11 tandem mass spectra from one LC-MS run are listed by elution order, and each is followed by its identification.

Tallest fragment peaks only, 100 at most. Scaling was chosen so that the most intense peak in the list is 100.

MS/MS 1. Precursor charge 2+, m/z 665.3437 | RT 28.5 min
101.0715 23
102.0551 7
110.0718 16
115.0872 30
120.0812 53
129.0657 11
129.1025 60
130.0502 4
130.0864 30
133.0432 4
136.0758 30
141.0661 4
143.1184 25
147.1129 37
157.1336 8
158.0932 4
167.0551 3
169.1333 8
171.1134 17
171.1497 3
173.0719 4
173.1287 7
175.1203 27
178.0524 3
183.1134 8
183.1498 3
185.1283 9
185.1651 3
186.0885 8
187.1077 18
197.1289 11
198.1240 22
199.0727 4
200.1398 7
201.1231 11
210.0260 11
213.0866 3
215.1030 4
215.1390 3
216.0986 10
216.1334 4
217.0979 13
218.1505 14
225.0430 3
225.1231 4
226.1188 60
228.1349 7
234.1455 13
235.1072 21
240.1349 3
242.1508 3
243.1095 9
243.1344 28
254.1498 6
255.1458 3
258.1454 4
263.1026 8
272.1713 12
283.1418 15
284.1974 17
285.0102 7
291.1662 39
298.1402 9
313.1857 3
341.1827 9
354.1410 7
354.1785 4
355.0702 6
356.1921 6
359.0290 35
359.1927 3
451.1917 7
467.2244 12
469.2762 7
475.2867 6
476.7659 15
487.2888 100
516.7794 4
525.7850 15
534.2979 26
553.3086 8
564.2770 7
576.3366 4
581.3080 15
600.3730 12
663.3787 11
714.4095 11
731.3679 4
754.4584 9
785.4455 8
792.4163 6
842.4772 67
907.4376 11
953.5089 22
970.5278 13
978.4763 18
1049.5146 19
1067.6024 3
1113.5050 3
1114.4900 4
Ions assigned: 147.1129: y1 +K, 234.1455: y2 +S, 291.1662: y3 +G, 487.2888: y5 +PV, 600.3730: y6 +L, 714.4095: y7 +N, 785.4455: y8 +A, 842.4772: y9 +G, 970.5278: y10 +Q, 534.2979: y11++ +P, 263.1026: b2 +FD, 129.1025: y1-H2O, 130.0864: y1-NH3, 216.1334: y2-H2O, 469.2762: y5-H2O, 953.5089: y10-NH3, 476.7659: y10-H2O++, 525.7850: y11-NH3++, 235.1072: a2, 243.1095: internal GAN, 254.1498: internal PVG, 283.1418: internal PQG, 341.1827: internal PVGS, 354.1785: internal PQGA, 356.1921: internal GANL, 581.3080: internal PQGANL, 101.0715: Q immonium, 120.0812: F immonium
Call: FDPQGANLPVGSK
Confidence: 99%
Close rivals: none

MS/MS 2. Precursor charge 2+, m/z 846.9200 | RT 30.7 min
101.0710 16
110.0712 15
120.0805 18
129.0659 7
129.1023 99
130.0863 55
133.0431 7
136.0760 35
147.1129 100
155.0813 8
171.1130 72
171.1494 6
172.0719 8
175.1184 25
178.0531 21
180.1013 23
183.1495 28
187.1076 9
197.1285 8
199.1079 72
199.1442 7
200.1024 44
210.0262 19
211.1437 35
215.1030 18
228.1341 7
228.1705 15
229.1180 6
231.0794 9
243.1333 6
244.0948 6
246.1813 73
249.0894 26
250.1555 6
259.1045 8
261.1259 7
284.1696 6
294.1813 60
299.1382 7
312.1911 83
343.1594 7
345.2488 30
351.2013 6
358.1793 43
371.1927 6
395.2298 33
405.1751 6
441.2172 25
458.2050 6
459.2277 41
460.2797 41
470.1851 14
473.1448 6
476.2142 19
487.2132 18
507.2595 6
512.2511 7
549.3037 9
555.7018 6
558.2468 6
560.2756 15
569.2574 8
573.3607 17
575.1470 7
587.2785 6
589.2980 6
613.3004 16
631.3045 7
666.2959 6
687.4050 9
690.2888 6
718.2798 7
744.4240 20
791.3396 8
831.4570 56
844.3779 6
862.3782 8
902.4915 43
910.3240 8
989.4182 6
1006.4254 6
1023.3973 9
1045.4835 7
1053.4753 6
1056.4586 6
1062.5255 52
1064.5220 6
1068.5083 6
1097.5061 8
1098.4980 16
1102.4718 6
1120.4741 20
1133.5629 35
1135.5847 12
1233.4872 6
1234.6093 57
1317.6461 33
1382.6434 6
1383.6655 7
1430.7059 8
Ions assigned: 147.1129: y1 +K, 246.1813: y2 +V, 345.2488: y3 +V, 460.2797: y4 +D, 573.3607: y5 +I, 687.4050: y6 +N, 744.4240: y7 +G, 831.4570: y8 +S, 902.4915: y9 +A, 1062.5255: y10 +C(cam), 1133.5629: y11 +A, 1234.6093: y12 +T, 199.1079: b2 +TP, 312.1911: b3 +L, 459.2277: b4 +M(ox), 560.2756: b5 +T, 791.3396: b7 +AC(cam), 862.3782: b8 +A, 1006.4254: b10 +SG, 1120.4741: b11 +N, 129.1023: y1-H2O, 130.0863: y1-NH3, 228.1705: y2-H2O, 1317.6461: y13-CH4SO, 294.1813: b3-H2O, 395.2298: b4-CH4SO, 441.2172: b4-H2O, 613.3004: b6-H2O, 844.3779: b8-H2O, 1102.4718: b11-H2O, 1383.6655: b14-CH4SO, 171.1130: a2, 171.1494: internal VV-CO, 172.0719: internal GN, 183.1495: internal PL-CO, 187.1076: internal DV-CO, 199.1442: internal VV, 211.1437: internal PL, 215.1030: internal DV, 228.1341: internal NI, 229.1180: internal ID, 231.0794: internal M(ox)T-H2O, 249.0894: internal M(ox)T, 259.1045: internal SGN, 261.1259: internal LM(ox), 343.1594: internal NID, 358.1793: internal PLM(ox), 133.0431: C(cam) immonium
Call: TPLM(ox)TAC(cam)ASGNIDVVK
Confidence: 99%
Close rivals: none

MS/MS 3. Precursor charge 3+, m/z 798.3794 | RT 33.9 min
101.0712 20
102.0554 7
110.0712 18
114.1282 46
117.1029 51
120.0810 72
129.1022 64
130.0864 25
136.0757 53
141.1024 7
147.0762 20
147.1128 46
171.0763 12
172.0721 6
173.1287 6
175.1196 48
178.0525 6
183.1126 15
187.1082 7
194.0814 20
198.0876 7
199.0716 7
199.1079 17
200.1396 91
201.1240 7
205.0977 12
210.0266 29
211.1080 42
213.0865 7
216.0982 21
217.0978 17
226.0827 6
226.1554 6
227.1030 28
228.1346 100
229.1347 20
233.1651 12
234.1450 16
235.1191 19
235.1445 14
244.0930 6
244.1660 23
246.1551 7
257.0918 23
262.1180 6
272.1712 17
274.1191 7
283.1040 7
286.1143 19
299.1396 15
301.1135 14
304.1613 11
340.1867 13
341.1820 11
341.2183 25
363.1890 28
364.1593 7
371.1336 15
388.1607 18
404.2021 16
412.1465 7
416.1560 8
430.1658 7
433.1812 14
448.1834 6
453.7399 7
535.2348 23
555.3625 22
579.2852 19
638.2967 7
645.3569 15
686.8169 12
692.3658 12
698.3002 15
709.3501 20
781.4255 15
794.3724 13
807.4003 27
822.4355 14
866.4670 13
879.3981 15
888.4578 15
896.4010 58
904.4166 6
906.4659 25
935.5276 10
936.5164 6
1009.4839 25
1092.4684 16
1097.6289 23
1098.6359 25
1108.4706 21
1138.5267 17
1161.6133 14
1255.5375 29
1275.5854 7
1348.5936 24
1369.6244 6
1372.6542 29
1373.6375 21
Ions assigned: 147.1128: y1 +K, 363.1890: y3 +SE, 535.2348: y5 +GD, 698.3002: y6 +Y, 896.4010: y8 +PT, 1009.4839: y9 +L, 1138.5267: y10 +E, 1275.5854: y11 +H, 638.2967: y11++, 686.8169: y12++ +P, 794.3724: y14++ +NT, 228.1346: b2 +VQ, 129.1022: y1-H2O, 130.0864: y1-NH3, 211.1080: b2-NH3, 200.1396: a2, 340.1867: internal ELP, 364.1593: internal PHE, 101.0712: Q immonium, 102.0554: E immonium, 110.0712: H immonium, 120.0810: F immonium, 136.0757: Y immonium
Call: VQSSGSFINTPHELPTYGDSEK
Confidence: 99%
Close rivals: none

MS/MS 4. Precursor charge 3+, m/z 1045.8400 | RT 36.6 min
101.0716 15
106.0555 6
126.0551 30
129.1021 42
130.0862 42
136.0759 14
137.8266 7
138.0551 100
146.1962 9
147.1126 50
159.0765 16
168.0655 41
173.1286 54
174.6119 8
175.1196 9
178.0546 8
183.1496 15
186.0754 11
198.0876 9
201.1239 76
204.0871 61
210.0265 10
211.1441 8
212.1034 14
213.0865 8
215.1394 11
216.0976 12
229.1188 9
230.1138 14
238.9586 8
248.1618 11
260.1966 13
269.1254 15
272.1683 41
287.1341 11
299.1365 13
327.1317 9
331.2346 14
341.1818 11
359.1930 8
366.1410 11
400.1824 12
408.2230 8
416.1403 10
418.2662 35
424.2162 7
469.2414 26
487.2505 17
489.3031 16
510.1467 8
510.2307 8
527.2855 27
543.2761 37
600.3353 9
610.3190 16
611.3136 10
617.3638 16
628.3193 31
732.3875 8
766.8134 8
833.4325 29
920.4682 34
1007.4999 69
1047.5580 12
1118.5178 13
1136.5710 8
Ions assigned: 147.1126: y1 +K, 260.1966: y2 +I, 331.2346: y3 +A, 418.2662: y4 +S, 489.3031: y5 +A, 617.3638: y6 +Q, 732.3875: y7 +D, 833.4325: y8 +T, 920.4682: y9 +S, 1007.4999: y10 +S, 201.1239: b2 +TV, 359.1930: b4 +AS, 487.2505: b5 +Q, 129.1021: y1-H2O, 130.0862: y1-NH3, 600.3353: y6-NH3, 341.1818: b4-H2O, 469.2414: b5-H2O, 173.1286: a2, 159.0765: internal AS, 183.1496: internal PI-CO, 198.0876: internal SQ-H2O, 211.1441: internal PI, 212.1034: internal TQ-H2O, 215.1394: internal TL, 216.0976: internal SQ, 229.1188: internal VE, 230.1138: internal TQ, 269.1254: internal ASQ-H2O, 287.1341: internal ASQ, 416.1403: internal GEND, 527.2855: internal PISTQ, 101.0716: Q immonium
Call: TVASQPISTQTLVEGENDEQSSTDQASAIK selected as M+1
Confidence: 90%
Close rivals: none

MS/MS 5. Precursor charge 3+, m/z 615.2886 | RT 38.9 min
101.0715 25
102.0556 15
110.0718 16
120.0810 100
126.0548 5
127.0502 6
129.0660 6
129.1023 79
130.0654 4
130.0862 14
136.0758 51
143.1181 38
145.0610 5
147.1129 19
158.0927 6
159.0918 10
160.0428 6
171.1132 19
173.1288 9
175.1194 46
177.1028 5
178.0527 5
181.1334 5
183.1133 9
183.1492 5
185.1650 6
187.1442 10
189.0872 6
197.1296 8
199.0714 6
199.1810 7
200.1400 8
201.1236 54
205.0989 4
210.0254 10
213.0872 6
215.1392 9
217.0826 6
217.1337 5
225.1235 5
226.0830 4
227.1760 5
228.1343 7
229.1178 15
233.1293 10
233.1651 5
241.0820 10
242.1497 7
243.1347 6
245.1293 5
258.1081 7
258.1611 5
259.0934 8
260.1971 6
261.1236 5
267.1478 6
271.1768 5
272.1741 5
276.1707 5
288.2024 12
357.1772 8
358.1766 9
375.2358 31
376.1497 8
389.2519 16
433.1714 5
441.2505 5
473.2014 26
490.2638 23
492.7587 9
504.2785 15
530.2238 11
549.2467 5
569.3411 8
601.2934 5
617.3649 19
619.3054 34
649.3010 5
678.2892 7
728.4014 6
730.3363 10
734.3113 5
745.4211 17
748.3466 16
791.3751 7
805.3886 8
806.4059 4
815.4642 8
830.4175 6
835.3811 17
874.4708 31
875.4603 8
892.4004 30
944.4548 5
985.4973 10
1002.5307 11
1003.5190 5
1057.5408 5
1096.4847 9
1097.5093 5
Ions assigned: 175.1194: y1 +R, 288.2024: y2 +L, 375.2358: y3 +S, 490.2638: y4 +D, 619.3054: y5 +E, 748.3466: y6 +E, 835.3811: y7 +S, 892.4004: y8 +G, 1096.4847: y10 +GF, 276.1707: b2 +KF, 805.3886: b7, 158.0927: y1-NH3, 271.1768: y2-NH3, 601.2934: y5-H2O, 730.3363: y6-H2O, 258.1611: b2-H2O, 358.1766: internal PPY, 376.1497: internal PYN(deam), 433.1714: internal PYN(deam)G, 473.2014: internal PPYN(deam), 530.2238: internal PPYN(deam)G, 102.0556: E immonium, 120.0810: F immonium, 136.0758: Y immonium
Call: KFPPYN(deam)GFGSEEDSLR
Confidence: 99%
Close rivals: none

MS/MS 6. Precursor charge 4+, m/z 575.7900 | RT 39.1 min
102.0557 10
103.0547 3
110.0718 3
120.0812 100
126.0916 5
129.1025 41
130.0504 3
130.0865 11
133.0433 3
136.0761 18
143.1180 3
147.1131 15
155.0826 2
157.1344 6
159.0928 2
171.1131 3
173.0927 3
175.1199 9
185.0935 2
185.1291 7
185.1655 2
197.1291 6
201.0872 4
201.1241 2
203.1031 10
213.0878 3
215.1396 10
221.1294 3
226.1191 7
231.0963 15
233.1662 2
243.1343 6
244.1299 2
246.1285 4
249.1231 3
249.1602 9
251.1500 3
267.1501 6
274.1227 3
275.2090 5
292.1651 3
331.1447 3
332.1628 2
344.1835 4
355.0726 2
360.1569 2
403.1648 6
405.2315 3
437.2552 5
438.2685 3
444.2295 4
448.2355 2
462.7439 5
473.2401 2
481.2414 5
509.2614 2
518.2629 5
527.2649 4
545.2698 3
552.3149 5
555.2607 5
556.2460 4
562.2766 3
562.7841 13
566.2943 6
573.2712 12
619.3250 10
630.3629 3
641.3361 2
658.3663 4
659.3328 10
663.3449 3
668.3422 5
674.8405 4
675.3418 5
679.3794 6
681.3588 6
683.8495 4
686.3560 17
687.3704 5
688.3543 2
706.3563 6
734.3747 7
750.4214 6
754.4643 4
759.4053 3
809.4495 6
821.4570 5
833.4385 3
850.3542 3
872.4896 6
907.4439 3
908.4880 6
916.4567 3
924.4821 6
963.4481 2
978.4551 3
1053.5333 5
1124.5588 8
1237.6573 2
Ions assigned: 147.1131: y1 +K, 275.2090: y2 +K, 438.2685: y3 +Y, 552.3149: y4 +N, 681.3588: y5 +E, 809.4495: y6 +K, 405.2315: y6++, 924.4821: y7 +D, 462.7439: y7++, 1053.5333: y8 +E, 527.2649: y8++, 1124.5588: y9 +A, 562.7841: y9++, 1237.6573: y10 +L, 619.3250: y10++, 683.8495: y11++ +E, 734.3747: y12++ +T, 171.1131: b1 +(ac)-K, 331.1447: b2 +C(cam), 444.2295: b3 +L, 573.2712: b4 +E, 686.3560: b5 +L, 129.1025: y1-H2O, 130.0865: y1-NH3, 663.3449: y5-H2O, 907.4439: y7-NH3, 518.2629: y8-H2O++, 674.8405: y11-H2O++, 675.3418: y11-NH3++, 555.2607: b4-H2O, 556.2460: b4-NH3, 668.3422: b5-H2O, 916.4567: b7-H2O, 143.1180: a1, 157.1344: internal LA-CO, 173.0927: internal AE-CO, 185.1291: internal LA, 201.0872: internal AE, 203.1031: internal TE-CO, 213.0878: internal TE-H2O, 215.1396: internal LE-CO, 221.1294: internal FT-CO, 231.0963: internal TE, 243.1343: internal LE, 244.1299: internal DK, 246.1285: internal C(cam)L-CO, 249.1231: internal FT, 274.1227: internal C(cam)L, 292.1651: internal YK, 344.1835: internal TEL, 403.1648: internal C(cam)LE, 102.0557: E immonium, 120.0812: F immonium, 133.0433: C(cam) immonium, 136.0761: Y immonium
Call: (ac)-KC(cam)LELFTELAEDKENYKK
Confidence: 99%
Close rivals: none

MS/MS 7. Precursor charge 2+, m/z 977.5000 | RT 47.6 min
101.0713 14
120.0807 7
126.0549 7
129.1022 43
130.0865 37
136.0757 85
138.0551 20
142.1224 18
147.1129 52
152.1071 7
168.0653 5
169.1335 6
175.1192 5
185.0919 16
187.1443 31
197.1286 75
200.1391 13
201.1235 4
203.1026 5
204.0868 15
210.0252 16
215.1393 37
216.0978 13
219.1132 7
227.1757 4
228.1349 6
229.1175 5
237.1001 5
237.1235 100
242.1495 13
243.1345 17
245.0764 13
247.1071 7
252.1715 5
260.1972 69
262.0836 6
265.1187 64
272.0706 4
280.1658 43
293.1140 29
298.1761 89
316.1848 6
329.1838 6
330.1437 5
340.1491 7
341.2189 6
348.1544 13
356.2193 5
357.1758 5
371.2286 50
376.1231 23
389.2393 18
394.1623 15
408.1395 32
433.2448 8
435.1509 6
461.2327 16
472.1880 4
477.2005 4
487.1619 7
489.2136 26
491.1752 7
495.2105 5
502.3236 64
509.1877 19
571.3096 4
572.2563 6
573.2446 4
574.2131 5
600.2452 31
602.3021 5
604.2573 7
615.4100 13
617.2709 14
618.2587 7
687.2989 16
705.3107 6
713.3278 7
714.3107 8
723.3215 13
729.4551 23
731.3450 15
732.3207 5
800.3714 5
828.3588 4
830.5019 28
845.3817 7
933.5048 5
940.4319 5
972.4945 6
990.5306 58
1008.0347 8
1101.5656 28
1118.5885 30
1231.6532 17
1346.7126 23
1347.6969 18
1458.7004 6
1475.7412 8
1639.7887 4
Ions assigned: 147.1129: y1 +K, 260.1972: y2 +I, 389.2393: y3 +E, 502.3236: y4 +L, 615.4100: y5 +I, 729.4551: y6 +N, 830.5019: y7 +T, 990.5306: y8 +C(cam), 1118.5885: y9 +Q, 1346.7126: y11 +DL, 1475.7412: y12 +E, 215.1393: b2 +LT, 316.1848: b3 +T, 723.3215: b6 +YED, 129.1022: y1-H2O, 130.0865: y1-NH3, 371.2286: y3-H2O, 1101.5656: y9-NH3, 197.1286: b2-H2O, 298.1761: b3-H2O, 705.3107: b6-H2O, 187.1443: a2, 185.0919: internal TT-H2O, 200.1391: internal NI-CO, 201.1235: internal DL-CO, 203.1026: internal TT, 216.0978: internal TN, 227.1757: internal IL, 228.1349: internal NI, 229.1175: internal DL, 237.1235: internal TY-CO, 242.1495: internal LQ, 243.1345: internal LE, 245.0764: internal ED, 247.1071: internal TY-H2O, 262.0836: internal C(cam)T, 265.1187: internal TY, 293.1140: internal YE, 329.1838: internal TNI, 341.2189: internal NIL, 356.2193: internal ILE, 357.1758: internal DLQ, 394.1623: internal TYE, 408.1395: internal YED, 489.2136: internal C(cam)TNI, 495.2105: internal TTYE, 509.1877: internal TYED, 101.0713: Q immonium, 136.0757: Y immonium
Call: LTTYEDLQC(cam)TNILEIK
Confidence: 99%
Close rivals: none

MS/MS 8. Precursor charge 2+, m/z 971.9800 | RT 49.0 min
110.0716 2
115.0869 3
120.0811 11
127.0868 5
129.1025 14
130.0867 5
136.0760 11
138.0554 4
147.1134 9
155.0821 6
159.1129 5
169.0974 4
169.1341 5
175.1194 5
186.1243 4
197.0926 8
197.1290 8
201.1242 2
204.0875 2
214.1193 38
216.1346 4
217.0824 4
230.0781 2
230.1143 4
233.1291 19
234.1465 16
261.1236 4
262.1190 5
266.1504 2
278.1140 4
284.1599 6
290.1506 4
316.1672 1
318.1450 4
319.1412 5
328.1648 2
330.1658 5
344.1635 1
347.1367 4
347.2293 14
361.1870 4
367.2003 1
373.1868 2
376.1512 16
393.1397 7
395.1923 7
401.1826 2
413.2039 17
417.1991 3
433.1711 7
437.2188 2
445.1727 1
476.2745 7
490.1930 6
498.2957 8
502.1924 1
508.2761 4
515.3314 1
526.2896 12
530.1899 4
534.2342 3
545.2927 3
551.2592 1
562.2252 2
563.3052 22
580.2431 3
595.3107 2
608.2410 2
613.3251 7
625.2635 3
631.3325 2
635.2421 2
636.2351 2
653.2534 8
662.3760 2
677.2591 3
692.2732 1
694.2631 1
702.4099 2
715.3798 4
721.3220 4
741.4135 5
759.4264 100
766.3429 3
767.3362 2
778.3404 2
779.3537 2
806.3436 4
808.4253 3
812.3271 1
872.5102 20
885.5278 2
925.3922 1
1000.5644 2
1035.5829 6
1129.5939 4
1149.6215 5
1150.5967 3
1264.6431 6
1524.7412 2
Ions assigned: 147.1134: y1 +K, 234.1465: y2 +S, 347.2293: y3 +L, 476.2745: y4 +E, 563.3052: y5 +S, 662.3760: y6 +V, 759.4264: y7 +P, 872.5102: y8 +I, 1035.5829: y9 +Y, 1149.6215: y10 +N, 1264.6431: y11 +D, 1524.7412: y13 +PY, 214.1193: b2 +VN, 361.1870: b3 +F, 129.1025: y1-H2O, 130.0867: y1-NH3, 216.1346: y2-H2O, 545.2927: y5-H2O, 741.4135: y7-H2O, 197.0926: b2-NH3, 344.1635: b3-NH3, 401.1826: b4-NH3, 186.1243: a2, 127.0868: internal GP-CO, 155.0821: internal GP, 169.1341: internal PV-CO, 197.1290: internal PV, 201.1242: internal LS, 217.0824: internal SE, 230.0781: internal DN, 233.1291: internal PY-CO, 261.1236: internal PY, 262.1190: internal NF, 266.1504: internal PVS-H2O, 278.1140: internal NY, 284.1599: internal PVS, 318.1450: internal GPY, 319.1412: internal NFG, 330.1658: internal SEL, 376.1512: internal PYD, 393.1397: internal YDN, 413.2039: internal PVSE, 417.1991: internal SELS, 433.1711: internal GPYD, 490.1930: internal PYDN, 526.2896: internal PVSEL, 613.3251: internal PVSELS, 766.3429: internal PYDNYI, 120.0811: F immonium, 136.0760: Y immonium
Call: VNFGPYDNYIPVSELSK selected as M+1
Confidence: 90%
Close rivals: none

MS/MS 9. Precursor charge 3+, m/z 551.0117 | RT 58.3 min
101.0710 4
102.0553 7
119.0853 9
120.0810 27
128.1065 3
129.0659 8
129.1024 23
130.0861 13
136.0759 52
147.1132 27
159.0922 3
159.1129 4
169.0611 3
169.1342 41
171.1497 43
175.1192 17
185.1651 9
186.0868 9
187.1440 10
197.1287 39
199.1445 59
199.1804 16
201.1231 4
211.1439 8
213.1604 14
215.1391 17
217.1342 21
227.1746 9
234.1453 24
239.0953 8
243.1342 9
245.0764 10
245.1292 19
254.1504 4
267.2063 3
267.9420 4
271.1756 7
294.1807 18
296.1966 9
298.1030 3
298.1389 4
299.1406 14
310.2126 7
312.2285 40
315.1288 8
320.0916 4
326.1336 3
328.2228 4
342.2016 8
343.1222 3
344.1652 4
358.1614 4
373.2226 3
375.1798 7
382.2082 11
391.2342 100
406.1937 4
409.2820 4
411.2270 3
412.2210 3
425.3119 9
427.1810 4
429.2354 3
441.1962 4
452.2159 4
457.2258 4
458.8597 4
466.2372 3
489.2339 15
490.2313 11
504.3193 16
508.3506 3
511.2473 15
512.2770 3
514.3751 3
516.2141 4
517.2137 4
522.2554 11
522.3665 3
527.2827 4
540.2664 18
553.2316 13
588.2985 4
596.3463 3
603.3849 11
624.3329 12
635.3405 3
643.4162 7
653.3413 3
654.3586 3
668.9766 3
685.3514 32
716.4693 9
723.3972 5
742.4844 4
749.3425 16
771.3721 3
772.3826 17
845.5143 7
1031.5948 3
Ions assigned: 147.1132: y1 +K, 294.1807: y2 +F, 391.2342: y3 +P, 504.3193: y4 +I, 603.3849: y5 +V, 716.4693: y6 +I, 845.5143: y7 +E, 199.1445: b2 +VV, 312.2285: b3 +L, 425.3119: b4 +I, 522.3665: b5 +P, 129.1024: y1-H2O, 130.0861: y1-NH3, 373.2226: y3-H2O, 171.1497: a2, 254.1504: internal PVG, 310.2126: internal IPV, 315.1288: internal GQE, 342.2016: internal EIV, 382.2082: internal PVGQ, 624.3329: internal PVGQEI, 101.0710: Q immonium, 102.0553: E immonium, 120.0810: F immonium
Call: VVLIPVGQEIVIPFK
Confidence: 99%
Close rivals: none

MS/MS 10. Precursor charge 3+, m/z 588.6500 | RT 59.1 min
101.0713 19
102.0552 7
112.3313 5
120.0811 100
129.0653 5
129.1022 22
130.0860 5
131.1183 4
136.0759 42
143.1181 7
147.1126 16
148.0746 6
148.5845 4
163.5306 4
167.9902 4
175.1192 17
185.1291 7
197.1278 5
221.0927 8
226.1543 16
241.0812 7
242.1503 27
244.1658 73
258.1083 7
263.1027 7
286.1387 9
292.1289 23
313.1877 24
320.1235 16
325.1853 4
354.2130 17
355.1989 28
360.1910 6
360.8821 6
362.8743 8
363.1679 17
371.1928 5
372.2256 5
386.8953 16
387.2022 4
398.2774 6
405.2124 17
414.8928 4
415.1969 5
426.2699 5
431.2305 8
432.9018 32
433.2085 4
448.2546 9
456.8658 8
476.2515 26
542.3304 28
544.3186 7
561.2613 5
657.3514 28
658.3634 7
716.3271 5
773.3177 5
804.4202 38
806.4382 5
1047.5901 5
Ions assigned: 147.1126: y1 +K, 244.1658: y2 +P, 372.2256: y3 +Q, 542.3304: y5 +GI, 657.3514: y6 +D, 804.4202: y7 +F, 221.0927: b2 +YG, 292.1289: b3 +A, 405.2124: b4 +L, 476.2515: b5 +A, 129.1022: y1-H2O, 130.0860: y1-NH3, 226.1543: y2-H2O, 354.2130: y3-H2O, 355.1989: y3-NH3, 387.2022: b4-H2O, 448.2546: a5, 129.0653: internal GA, 185.1291: internal AL, 242.1503: internal LQ, 258.1083: internal QE, 263.1027: internal FD, 286.1387: internal DGI, 313.1877: internal ALQ, 320.1235: internal FDG, 371.1928: internal LQE, 426.2699: internal LALQ, 433.2085: internal IFDG, 101.0713: Q immonium, 102.0552: E immonium, 120.0811: F immonium, 136.0759: Y immonium
Call: YGALALQEIFDGIQPK selected as M+1
Confidence: 90%
Close rivals: none

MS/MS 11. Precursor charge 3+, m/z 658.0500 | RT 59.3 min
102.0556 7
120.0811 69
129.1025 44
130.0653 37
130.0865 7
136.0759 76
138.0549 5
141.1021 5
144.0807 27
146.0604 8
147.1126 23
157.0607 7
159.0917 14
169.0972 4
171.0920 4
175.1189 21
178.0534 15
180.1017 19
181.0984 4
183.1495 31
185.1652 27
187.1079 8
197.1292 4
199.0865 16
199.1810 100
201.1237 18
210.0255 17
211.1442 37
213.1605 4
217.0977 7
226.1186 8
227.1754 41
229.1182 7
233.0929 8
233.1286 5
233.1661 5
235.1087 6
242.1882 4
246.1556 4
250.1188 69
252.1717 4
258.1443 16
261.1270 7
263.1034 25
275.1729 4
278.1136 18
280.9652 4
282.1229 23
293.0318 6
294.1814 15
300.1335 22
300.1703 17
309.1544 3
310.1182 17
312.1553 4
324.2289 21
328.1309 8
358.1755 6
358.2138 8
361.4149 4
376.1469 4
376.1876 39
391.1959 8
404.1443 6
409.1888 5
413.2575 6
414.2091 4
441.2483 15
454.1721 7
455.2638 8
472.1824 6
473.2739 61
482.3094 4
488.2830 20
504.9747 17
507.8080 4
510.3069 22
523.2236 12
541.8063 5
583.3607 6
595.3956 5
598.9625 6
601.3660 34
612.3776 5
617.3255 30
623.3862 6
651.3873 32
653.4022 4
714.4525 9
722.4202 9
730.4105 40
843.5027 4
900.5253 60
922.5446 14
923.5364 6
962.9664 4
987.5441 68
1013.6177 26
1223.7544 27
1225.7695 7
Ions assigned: 147.1126: y1 +K, 275.1729: y2 +Q, 473.2739: y4 +PT, 601.3660: y5 +K, 714.4525: y6 +I, 900.5253: y7 +W, 1013.6177: y8 +I, 1223.7544: y10 +PI, 612.3776: y10++, 227.1754: b2 +LL, 129.1025: y1-H2O, 130.0865: y1-NH3, 258.1443: y2-NH3, 358.2138: y3-H2O, 180.1017: y3-NH3++, 455.2638: y4-H2O, 583.3607: y5-H2O, 199.1810: a2, 324.2289: internal PII, 376.1876: internal LFD, 413.2575: internal IIW, 510.3069: internal PIIW, 523.2236: internal FDLM(ox), 120.0811: F immonium, 159.0917: W immonium
Call: LLFDLM(ox)PIIWIKPTQK
Confidence: 99%
Close rivals: none

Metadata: Derived from Homo sapiens. Sample details: material: ejaculated spermatozoa. Digestion of the proteins employed trypsin. How were the ions fragmented? By HCD.